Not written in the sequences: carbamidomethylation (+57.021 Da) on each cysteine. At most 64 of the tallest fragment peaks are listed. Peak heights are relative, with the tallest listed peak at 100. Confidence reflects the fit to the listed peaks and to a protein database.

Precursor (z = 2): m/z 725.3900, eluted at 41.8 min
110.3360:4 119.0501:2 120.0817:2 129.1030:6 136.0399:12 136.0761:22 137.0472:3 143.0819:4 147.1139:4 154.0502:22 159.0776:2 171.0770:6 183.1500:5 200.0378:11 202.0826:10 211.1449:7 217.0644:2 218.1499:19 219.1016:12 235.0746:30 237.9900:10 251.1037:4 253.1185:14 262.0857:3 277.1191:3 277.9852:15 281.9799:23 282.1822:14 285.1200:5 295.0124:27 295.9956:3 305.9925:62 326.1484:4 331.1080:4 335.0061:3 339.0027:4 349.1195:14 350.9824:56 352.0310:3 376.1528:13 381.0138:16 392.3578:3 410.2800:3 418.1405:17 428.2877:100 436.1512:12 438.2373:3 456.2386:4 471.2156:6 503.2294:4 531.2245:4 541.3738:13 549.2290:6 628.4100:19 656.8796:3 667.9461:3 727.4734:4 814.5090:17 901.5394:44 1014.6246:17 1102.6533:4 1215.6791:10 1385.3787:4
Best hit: SM[+15.9949]NSLSSVSLPLAK (99%)
Formula: C61H108N16O22S | Species: Homo sapiens | Measured neutral mass: 1448.765 Da | Order not shown by the fragments: S1-M2, P11-L12
Ion assignments:
147.1139	y1 +K
218.1499	y2 +A
428.2877	y4 +PL
541.3738	y5 +L
628.4100	y6 +S
727.4734	y7 +V
814.5090	y8 +S
901.5394	y9 +S
1014.6246	y10 +L
235.0746	b2 +SM[+15.9949]
349.1195	b3 +N
436.1512	b4 +S
549.2290	b5 +L
129.1030	y1-H2O
410.2800	y4-H2O
171.0770	b2-CH4SO
217.0644	b2-H2O
285.1200	b3-CH4SO
331.1080	b3-H2O
418.1405	b4-H2O
531.2245	b5-H2O
183.1500	int. LP-CO
202.0826	int. NS
211.1449	int. LP
262.0857	int. M[+15.9949]N
282.1822	int. PLA

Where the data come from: The sample originates from Homo sapiens. Dissociation method: HCD.